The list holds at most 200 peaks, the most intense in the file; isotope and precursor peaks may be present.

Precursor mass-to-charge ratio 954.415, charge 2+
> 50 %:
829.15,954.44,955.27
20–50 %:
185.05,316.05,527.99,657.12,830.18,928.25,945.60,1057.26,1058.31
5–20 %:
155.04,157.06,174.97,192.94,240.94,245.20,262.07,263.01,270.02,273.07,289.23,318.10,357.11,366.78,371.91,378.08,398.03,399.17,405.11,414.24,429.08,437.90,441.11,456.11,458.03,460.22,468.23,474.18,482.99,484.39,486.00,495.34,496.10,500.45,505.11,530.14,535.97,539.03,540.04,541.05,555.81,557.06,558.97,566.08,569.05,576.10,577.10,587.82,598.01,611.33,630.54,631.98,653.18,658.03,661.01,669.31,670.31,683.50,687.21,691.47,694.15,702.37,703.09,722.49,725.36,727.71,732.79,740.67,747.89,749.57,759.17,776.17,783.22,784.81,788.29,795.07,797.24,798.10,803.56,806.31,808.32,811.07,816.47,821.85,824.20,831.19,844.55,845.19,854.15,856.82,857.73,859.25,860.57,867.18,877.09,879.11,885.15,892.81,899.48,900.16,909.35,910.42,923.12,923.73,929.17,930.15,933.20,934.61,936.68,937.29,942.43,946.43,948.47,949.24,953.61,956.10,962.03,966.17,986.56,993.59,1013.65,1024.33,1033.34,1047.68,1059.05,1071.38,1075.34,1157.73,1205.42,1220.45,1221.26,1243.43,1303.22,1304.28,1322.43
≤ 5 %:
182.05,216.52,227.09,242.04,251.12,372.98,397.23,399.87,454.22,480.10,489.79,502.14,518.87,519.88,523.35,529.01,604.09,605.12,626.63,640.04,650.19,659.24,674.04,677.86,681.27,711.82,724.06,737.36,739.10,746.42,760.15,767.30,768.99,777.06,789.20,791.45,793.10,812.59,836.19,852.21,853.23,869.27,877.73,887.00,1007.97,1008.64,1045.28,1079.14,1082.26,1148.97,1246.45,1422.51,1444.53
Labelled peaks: {"829.15": "y7", "657.12": "y5", "185.05": "b2", "945.60": "prec-H2O(2+)", "527.99": "y4", "928.25": "y8", "830.18": "y7 M+1", "1057.26": "y9", "429.08": "b4", "929.17": "y8 M+1", "174.97": "y1", "157.06": "a2 or y1-H2O", "399.17": "y3", "262.07": "y2", "658.03": "y5 M+1", "1220.45": "y10", "486.00": "b5", "1221.26": "y10 M+1", "569.05": "b6-H2O", "458.03": "a5", "529.01": "y4 M+1", "1422.51": "y12"}
Leading candidate: IAEDGTTYEVGDEEHSR
Match probability: 99%
Molecular formula: C78H118N22O34
Theoretical neutral mass: 1906.8181 Da
Backbone bonds with an ion: 12 of 16
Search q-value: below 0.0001

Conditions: Species in the dataset: Drosophila melanogaster and Homo sapiens. The study identifies INTS13 germline variants in families with an oral-facial-digital ciliopathy and tests how they affect Integrator complex assembly. These runs are affinity pull-downs from nuclear extracts of S2 cells expressing tagged wild-type INTS13, the two patient-derived INTS13 variants, or INTS15, compared with control pull-downs, to identify co-purifying Integrator subunits. Enzyme: trypsin. Mass spectrometer: Orbitrap Fusion. The fragment scans are low resolution (about ±0.5 m/z).